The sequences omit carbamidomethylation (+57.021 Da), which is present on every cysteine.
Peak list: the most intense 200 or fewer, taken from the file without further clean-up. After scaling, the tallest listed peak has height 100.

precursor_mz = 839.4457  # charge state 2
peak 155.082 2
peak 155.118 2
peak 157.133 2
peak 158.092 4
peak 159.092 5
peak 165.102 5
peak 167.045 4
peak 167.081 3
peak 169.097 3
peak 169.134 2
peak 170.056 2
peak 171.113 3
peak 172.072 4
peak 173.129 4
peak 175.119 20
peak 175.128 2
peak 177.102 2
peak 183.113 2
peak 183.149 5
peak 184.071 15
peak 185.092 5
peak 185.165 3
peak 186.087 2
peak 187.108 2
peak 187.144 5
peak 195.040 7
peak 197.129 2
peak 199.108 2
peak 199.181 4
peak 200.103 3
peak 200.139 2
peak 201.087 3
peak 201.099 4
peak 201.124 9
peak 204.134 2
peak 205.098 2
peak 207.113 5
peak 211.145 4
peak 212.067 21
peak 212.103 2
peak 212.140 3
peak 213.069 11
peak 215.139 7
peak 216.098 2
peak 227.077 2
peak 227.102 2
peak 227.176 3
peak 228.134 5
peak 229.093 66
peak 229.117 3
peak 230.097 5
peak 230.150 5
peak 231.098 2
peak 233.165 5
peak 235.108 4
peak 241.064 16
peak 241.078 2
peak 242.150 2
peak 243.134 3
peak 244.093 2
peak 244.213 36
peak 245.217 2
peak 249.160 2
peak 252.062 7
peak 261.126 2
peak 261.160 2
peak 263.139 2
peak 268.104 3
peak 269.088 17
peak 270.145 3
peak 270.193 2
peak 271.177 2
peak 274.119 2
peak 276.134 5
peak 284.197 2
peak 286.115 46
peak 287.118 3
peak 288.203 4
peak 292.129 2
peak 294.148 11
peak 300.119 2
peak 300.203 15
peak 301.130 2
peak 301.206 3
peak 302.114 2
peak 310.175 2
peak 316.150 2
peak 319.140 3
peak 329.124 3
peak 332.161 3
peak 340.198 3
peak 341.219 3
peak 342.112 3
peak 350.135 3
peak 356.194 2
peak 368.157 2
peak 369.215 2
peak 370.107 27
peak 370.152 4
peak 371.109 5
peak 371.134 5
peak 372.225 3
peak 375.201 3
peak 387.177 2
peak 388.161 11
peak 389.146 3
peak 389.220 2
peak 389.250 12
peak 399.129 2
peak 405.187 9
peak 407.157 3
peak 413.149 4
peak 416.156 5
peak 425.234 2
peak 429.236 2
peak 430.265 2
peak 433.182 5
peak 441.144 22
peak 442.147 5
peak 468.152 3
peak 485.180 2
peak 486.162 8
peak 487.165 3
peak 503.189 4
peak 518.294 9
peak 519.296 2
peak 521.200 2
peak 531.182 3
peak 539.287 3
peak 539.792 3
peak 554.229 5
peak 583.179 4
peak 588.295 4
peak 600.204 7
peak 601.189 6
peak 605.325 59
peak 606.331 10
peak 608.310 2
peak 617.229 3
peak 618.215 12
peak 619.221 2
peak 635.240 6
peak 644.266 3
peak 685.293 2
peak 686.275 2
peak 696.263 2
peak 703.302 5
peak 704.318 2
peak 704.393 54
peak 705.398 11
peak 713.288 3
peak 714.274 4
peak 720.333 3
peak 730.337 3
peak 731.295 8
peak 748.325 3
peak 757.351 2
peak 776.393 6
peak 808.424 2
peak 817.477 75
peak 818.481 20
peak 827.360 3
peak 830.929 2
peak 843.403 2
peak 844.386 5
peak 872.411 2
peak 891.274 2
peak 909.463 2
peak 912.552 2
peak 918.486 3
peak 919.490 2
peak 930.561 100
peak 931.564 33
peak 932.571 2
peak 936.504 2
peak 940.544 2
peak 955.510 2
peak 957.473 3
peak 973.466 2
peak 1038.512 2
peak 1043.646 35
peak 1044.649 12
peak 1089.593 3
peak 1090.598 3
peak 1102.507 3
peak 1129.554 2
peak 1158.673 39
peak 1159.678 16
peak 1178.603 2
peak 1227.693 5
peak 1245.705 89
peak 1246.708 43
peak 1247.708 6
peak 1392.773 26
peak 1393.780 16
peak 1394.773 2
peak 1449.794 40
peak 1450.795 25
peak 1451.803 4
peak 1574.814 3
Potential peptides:
  NNGFSDILLVSETLR	very strong, 99%
Monoisotopic mass: 1676.8733 Da
Mass error: +2.1 ppm
Explained intensity: 69%
Bonds covered: 13 of 14
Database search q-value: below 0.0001
From protein: AP-5 complex subunit zeta-1 C-terminal TPR domain-containing protein (EHI_178870, C4LUV1)
Residues: 328-342
Measured neutral mass: 1676.877 Da
Residues whose order the peaks leave open: none
Fragment matches:
  175.119 y1
  288.203 y2
  389.250 y3
  518.294 y4
  605.325 y5
  704.393 y6
  817.477 y7
  930.561 y8
  1043.646 y9
  1158.673 y10
  1245.705 y11
  1392.773 y12
  1449.794 y13
  229.093 b2
  286.115 b3
  433.182 b4
  635.240 b6
  748.325 b7
  158.092 y1-NH3
  270.193 y2-H2O
  271.177 y2-NH3
  372.225 y3-NH3
  588.295 y5-NH3
  912.552 y8-H2O
  1227.693 y11-H2O
  212.067 b2-NH3
  268.104 b3-H2O
  269.088 b3-NH3
  416.156 b4-NH3
  503.189 b5-NH3
  617.229 b6-H2O
  618.215 b6-NH3
  731.295 b7-NH3
  843.403 b8-H2O
  844.386 b8-NH3
  957.473 b9-NH3
  201.099 a2
  405.187 a4
  720.333 a7
  830.929 parent-NH3^2+
  169.097 int VS-H2O
  172.072 int NG
  177.102 int GF-CO
  187.108 int VS
  187.144 int TL-CO
  197.129 int TL-H2O
  199.181 int IL-CO
  201.124 int DI-CO
  205.098 int GF
  207.113 int FS-CO
  215.139 int TL
  227.176 int IL
  229.117 int DI
  231.098 int ET
  235.108 int FS
  274.119 int GFS-H2O
  292.129 int GFS
  316.150 int SDI
  319.140 int NGF
  350.135 int FSD
  407.157 int GFSD
  429.236 int SDIL
  230.097 b2 13C
  287.118 b3 13C
  519.296 y4 13C
  606.331 y5 13C
  619.221 b6-NH3 13C
  705.398 y6 13C
  818.481 y7 13C
  931.564 y8 13C
  932.571 y8 13C2
  1044.649 y9 13C
  1159.678 y10 13C
  1246.708 y11 13C
  1247.708 y11 13C2
  1393.780 y12 13C
  1394.773 y12 13C2
  1450.795 y13 13C
  1451.803 y13 13C2

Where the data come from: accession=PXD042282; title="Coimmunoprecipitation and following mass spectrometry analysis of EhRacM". The sample analysed here came from Entamoeba histolytica HM-1:IMSS. Sample details: strain: HM-1:IMSS; material: trophozoites; genotype: empty vector (pEhEx-HA mock); treatment: DSP crosslinking; medium: BIS medium; extract: anti-HA co-immunoprecipitation eluate. Digestion of the proteins employed trypsin. Tandem mass spectra were obtained on Orbitrap Fusion Lumos.